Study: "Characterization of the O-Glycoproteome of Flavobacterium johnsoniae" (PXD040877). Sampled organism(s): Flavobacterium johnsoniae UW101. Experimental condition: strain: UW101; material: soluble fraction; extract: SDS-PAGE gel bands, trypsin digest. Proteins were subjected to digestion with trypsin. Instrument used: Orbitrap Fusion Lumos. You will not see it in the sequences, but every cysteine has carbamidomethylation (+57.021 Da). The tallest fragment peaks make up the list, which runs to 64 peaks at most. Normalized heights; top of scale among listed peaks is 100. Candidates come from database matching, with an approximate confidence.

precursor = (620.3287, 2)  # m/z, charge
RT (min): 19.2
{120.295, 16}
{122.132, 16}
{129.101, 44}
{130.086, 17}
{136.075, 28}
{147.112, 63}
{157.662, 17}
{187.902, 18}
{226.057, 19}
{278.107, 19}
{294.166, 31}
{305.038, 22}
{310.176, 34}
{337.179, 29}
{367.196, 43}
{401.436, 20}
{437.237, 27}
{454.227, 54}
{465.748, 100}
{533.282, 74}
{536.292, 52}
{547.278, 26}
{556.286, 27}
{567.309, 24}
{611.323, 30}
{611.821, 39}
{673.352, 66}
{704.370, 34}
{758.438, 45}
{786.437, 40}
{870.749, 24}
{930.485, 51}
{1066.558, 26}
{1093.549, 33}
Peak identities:
ion	m/z
y1-H2O	129.101
y1-NH3	130.086
immonium Y	136.075
y1	147.112
b2	294.166
y2	310.176
b5++	337.179
y3	367.196
b7++	437.237
y4	454.227
b8++	465.748
b4	536.292
b9++	547.278
y5	567.309
precursor-H2O++	611.323
precursor-NH3++	611.821
b5	673.352
y6	704.370
a6	758.438
b6	786.437
b8	930.485
b9	1093.549
Proposed sequence: HRLEHLSGYK
Est. probability: 99%
PTMs: none | Error: -7.4 ppm | Bond coverage: 7 of 9 | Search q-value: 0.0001 | Source protein: AAA ATPase (Fjoh_3041, A5FFF1) | Residues whose order the peaks leave open: H1-R2, L3-E4